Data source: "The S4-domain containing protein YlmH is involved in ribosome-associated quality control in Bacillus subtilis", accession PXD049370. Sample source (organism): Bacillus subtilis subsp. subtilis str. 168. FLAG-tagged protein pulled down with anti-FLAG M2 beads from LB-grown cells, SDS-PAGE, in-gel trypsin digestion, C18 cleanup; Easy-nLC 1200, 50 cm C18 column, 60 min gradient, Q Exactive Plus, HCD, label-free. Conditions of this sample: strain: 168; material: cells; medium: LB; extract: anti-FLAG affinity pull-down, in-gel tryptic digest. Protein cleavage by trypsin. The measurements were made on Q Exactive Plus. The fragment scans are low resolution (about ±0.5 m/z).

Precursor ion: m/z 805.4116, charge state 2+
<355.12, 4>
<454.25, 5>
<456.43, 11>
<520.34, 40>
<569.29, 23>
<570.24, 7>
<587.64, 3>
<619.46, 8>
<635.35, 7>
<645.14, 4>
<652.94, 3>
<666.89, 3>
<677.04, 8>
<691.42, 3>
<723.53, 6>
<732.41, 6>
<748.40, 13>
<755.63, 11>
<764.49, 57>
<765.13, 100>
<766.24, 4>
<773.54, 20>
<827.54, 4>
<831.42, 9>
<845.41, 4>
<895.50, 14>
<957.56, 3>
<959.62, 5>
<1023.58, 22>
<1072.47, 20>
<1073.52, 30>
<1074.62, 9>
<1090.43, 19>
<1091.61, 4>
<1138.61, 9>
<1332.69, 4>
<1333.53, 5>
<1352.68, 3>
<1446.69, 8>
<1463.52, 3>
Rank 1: QEDVDKFLDM(ox)IIK (confidence 99%)
Monoisotopic mass: 1608.8069 Da
Precursor mass error: +1.1 ppm
Explained intensity: 50%
Organism: Bacillus subtilis
Order taken from the database: Q1-E2, D3-V4, M10-K13
Ions assigned: 355.12 b3-H2O; 454.25 b4-H2O; 520.34 y4; 569.29 b5-H2O; 619.46 y10++ or b10++; 635.35 y5; 677.04 y11++; 748.40 y6; 845.41 b7-NH3; 895.50 y7; 957.56 b8-H2O; 1023.58 y8; 1072.47 b9-H2O; 1073.52 b9-NH3; 1074.62 b9-NH3 isotope; 1090.43 b9; 1091.61 b9 isotope; 1138.61 y9; 1332.69 b11-H2O; 1333.53 b11-NH3; 1352.68 y11; 1446.69 b12-NH3